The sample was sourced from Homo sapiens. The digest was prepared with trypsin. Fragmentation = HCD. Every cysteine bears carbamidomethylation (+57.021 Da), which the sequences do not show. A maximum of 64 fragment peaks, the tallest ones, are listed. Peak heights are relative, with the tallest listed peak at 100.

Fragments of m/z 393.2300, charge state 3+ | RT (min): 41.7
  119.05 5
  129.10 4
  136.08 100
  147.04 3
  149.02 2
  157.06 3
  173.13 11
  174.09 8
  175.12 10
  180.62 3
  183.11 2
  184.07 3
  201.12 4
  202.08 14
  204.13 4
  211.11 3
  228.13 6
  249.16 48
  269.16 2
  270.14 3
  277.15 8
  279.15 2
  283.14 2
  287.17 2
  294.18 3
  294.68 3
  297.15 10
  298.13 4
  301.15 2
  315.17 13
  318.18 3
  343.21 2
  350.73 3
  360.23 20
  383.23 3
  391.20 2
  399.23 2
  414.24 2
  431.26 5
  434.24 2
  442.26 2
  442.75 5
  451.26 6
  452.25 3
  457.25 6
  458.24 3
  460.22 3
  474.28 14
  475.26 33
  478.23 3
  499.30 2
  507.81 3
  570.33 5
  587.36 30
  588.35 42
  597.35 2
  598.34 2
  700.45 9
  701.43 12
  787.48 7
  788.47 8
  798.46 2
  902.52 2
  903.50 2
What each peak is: 136.08: imm(Y) | 249.16: a2+ | 587.36: y5+ | 360.23: y3+ | 202.08: internal NS | 474.28: y4+ | 315.17: internal LNS | 173.13: internal SI-CO | 297.15: internal LNS-H2O | 175.12: y1+ | 700.45: y6+ | 174.09: internal NS-CO | 277.15: b2+ | 787.48: y7+ | 451.26: y8++ | 457.25: y4-NH3+ | 228.13: internal LN | 442.75: y8-NH3++ | 570.33: y5-NH3+ | 201.12: internal SI | 180.62: y3++ | 294.18: y5++ | 507.81: y9++ | 350.73: y6++ | 184.07: internal NS-H2O | 478.23: b4+ | 460.22: b4-H2O+ | 183.11: internal SI-H2O | 391.20: b3+ | 442.26: y8-H2O++ | 499.30: y9-NH3++ | 343.21: y3-NH3+
Possible sequences:
#1 YLNSILNGKR: fairly confident, 90%
PTMs: none
Theoretical neutral mass: 1176.6615 Da
Mass error: +5.6 ppm
Protein's organism: Homo sapiens
Observed mass: 1176.668 Da
Residues the ladder does not order: G8-K9